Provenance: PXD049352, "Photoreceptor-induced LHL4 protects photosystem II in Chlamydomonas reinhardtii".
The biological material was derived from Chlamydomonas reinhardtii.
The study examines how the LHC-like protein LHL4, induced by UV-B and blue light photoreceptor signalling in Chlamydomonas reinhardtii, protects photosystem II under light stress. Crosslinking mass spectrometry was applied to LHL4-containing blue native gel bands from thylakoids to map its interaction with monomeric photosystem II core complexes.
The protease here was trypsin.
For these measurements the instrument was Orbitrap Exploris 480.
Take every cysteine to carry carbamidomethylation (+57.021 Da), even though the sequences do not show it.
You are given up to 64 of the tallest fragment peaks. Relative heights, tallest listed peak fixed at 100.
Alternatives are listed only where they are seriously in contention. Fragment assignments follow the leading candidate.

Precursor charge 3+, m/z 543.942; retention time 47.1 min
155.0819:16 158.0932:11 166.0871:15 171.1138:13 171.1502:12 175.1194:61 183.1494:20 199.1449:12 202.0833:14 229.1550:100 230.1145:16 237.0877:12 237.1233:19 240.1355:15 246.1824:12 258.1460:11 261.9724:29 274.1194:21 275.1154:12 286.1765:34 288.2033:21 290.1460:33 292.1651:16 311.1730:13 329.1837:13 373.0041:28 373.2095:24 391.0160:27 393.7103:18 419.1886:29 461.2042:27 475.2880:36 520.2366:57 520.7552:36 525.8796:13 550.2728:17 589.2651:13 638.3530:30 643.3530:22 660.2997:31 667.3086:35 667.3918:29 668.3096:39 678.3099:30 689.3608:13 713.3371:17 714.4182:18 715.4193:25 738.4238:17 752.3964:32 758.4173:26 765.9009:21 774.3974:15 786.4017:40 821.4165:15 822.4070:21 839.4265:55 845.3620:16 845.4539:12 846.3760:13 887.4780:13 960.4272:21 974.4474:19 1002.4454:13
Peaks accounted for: 246.18 (y2+ +VK), 475.29 (y4+ +TQ), 638.35 (y5+ +Y), 752.40 (y6+ +N), 839.43 (y7+ +S), 258.15 (b2+ +EK), 678.31 (b6+), 229.16 (y2-NH3+), 821.42 (y7-H2O+), 822.41 (y7-NH3+), 240.14 (b2-H2O+), 589.27 (b5-H2O+), 660.30 (b6-H2O+), 311.17 (internal TQV-H2O), 329.18 (internal TQV)
Leading candidate: EKGEYALSNYTQVK
Match confidence: very high
Modifications: none; Chemical formula: C72H112N18O25; Theoretical neutral mass: 1628.8046 Da; Intensity explained: 28%; Backbone bonds with an ion: 7 of 13; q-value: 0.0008; Protein: Aldehyde dehydrogenase domain-containing protein (CHLRE_12g500150v5, A0A2K3D399); Organism: Chlamydomonas reinhardtii; Residues the ladder does not order: E1-K2, G3-A6, T11-Q12, V13-K14